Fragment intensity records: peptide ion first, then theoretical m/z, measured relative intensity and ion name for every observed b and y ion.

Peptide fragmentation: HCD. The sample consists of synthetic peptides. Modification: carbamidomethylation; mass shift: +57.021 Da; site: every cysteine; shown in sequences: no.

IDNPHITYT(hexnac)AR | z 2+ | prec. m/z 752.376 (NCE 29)
{175.119, 0.10} "y1", {229.118, 0.22} "b2"
{343.161, 0.31} "b3", {440.214, 0.03} "b4"
{532.772, 0.52} "y7^2+", {550.283, 0.13} "y3"
{577.273, 0.50} "b5", {581.299, 0.77} "y8^2+"
{638.320, 0.31} "y9^2+", {690.357, 0.39} "b6"
{695.833, 0.19} "y10^2+", {713.346, 0.14} "y4"
{791.405, 0.09} "b7", {814.394, 1.00} "y5"
{927.478, 0.80} "y6", {1064.537, 0.32} "y7"
{1161.590, 0.44} "y8"

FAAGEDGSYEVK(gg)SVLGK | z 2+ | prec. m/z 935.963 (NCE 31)
{147.113, 0.17} "y1", {204.134, 0.83} "y2"
{219.113, 1.00} "b2", {290.150, 0.25} "b3"
{317.218, 0.73} "y3", {347.171, 0.09} "b4"
{416.287, 0.24} "y4", {476.214, 0.11} "b5"
{503.319, 0.68} "y5", {591.241, 0.18} "b6"
{640.846, 0.09} "y11^2+", {698.359, 0.09} "y12^2+"
{735.294, 0.05} "b8", {745.457, 0.81} "y6"
{762.881, 0.06} "y13^2+", {791.391, 0.27} "y14^2+"
{826.910, 0.49} "y15^2+", {844.525, 0.52} "y7"
{862.429, 0.11} "y16^2+", {973.568, 0.52} "y8"
{1027.400, 0.11} "b10", {1126.469, 0.09} "b11"
{1136.631, 0.56} "y9", {1223.663, 0.30} "y10"
{1280.684, 0.56} "y11", {1368.607, 0.07} "b12"
{1395.711, 0.49} "y12", {1524.754, 0.12} "y13"
{1581.776, 0.24} "y14", {1652.813, 0.14} "y15"

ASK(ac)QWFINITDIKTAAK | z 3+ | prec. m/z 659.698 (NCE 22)
{147.113, 0.01} "y1", {159.076, 0.07} "b2"
{218.150, 0.01} "y2", {316.211, 0.02} "y6^2+"
{329.182, 0.13} "b3", {373.724, 0.01} "y7^2+"
{390.235, 0.01} "y4", {395.698, 0.02} "b6^2+"
{424.248, 0.09} "y8^2+", {452.240, 0.01} "b7^2+"
{457.241, 0.15} "b4", {480.790, 0.06} "y9^2+"
{518.330, 0.02} "y5", {537.811, 0.19} "y10^2+"
{565.803, 0.06} "b9^2+", {594.353, 0.19} "y11^2+"
{616.327, 0.02} "b10^2+", {631.414, 0.02} "y6"
{643.320, 0.12} "b5", {667.888, 0.52} "y12^2+"
{746.441, 0.08} "y7", {760.927, 1.00} "y13^2+"
{790.388, 0.13} "b6", {824.956, 1.00} "y14^2+"
{847.488, 0.25} "y8", {903.472, 0.07} "b7"
{910.009, 0.35} "y15^2+", {953.525, 0.05} "y16^2+"
{960.572, 0.06} "y9", {1017.515, 0.07} "b8"
{1074.615, 0.15} "y10", {1187.699, 0.04} "y11"
{1334.768, 0.02} "y12"

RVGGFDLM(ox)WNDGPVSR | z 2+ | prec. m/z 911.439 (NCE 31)
{175.119, 0.10} "y1", {256.177, 0.01} "b2"
{262.151, 0.02} "y2", {458.272, 0.02} "y4"
{515.294, 1.00} "y5", {517.288, 0.03} "b5"
{630.321, 0.01} "y6", {632.315, 0.33} "b6"
{744.363, 0.01} "y7", {745.399, 0.03} "b7"
{892.435, 0.02} "b8", {930.443, 0.03} "y8"
{1190.562, 0.04} "y10", {1307.584, 0.11} "b11"

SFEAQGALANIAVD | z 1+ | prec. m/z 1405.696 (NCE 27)
{435.187, 0.03} "b4", {563.246, 0.07} "b5"
{620.267, 0.06} "b6", {691.305, 0.26} "b7"
{715.398, 0.06} "y7", {804.389, 0.34} "b8"
{843.457, 0.04} "y9", {875.426, 0.37} "b9"
{989.469, 0.33} "b10", {1042.553, 0.03} "y11"
{1102.553, 1.00} "b11", {1173.590, 0.32} "b12"
{1272.658, 0.23} "b13"

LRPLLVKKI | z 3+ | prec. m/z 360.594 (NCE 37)
{132.102, 0.04} "y1", {260.197, 0.65} "y2"
{270.192, 0.60} "b2", {367.245, 0.15} "b3"
{388.292, 0.25} "y3", {480.329, 1.00} "b4"
{483.845, 0.02} "y8^2+", {487.360, 0.09} "y4"
{593.413, 0.26} "b5", {600.444, 0.02} "y5"
{692.482, 0.05} "b6", {820.577, 0.05} "b7"